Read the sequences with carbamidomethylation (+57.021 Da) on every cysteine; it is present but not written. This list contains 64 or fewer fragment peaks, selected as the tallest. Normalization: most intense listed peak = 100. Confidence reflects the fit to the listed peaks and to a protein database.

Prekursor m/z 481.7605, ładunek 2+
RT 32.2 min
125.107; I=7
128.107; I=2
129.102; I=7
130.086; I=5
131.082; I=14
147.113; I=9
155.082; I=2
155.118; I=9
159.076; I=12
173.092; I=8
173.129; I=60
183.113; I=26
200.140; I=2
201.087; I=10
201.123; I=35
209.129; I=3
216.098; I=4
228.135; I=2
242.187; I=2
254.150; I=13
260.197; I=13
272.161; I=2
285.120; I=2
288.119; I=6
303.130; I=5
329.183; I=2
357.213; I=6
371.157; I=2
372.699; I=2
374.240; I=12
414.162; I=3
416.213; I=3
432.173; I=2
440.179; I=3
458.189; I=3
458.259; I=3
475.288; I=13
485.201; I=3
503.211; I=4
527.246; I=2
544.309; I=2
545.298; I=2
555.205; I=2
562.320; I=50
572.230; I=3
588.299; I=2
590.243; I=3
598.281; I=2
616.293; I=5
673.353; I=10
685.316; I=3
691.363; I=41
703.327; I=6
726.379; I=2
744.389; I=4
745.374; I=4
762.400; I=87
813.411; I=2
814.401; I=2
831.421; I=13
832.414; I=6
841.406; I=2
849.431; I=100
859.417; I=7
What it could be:
1. LSAESTNLK (99%)
PTMs: none
Elemental formula: C40H71N11O16
Calculated monoisotopic mass: 961.5080 Da
Explained intensity: 88%
Cleavages seen: 8 of 8
Source protein: Citrate synthase (LOC113496076, A0A7E5VS57)
Location: 28-36
Neutral mass: 961.506 Da
Specificity: one end was not made by the enzyme
Ion assignments:
ion	m/z
y8	849.43
y7	762.40
a2	173.13
y5	562.32
y6	691.36
b2	201.12
b2-H2O	183.11
internal SA-CO	131.08
b3-H2O	254.15
y4	475.29
y2	260.20
y8-H2O	831.42
y3	374.24
internal SA	159.08
internal AE	201.09
y6-H2O	673.35
y1	147.11
internal AE-CO	173.09
y1-H2O	129.10
y3-NH3	357.21
internal SAE	288.12
b7	703.33
internal STN	303.13
y1-NH3	130.09
y7-H2O	744.39
internal TN	216.10
y7-NH3	745.37
y4-NH3	458.26
y8-H2O²⁺	416.21
b7-H2O	685.32
internal ESTN	432.17
internal STN-H2O	285.12
y5-NH3	545.30
internal NL-CO	200.14
y5-H2O	544.31
internal NL	228.14
internal TNL	329.18
y7-H2O²⁺	372.70
b3	272.16
y2-H2O	242.19

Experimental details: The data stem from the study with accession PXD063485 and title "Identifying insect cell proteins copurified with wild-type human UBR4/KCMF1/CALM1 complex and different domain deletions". The sample material stems from Trichoplusia ni. The sample: strain: High Five cells; material: purified recombinant human UBR4/KCMF1/CALM1 complex with copurified insect proteins; extract: HisTrap affinity and size-exclusion purification. Protein digestion was performed with trypsin. Mass spectrometer: Orbitrap Exploris 480. Fragmentation method: HCD.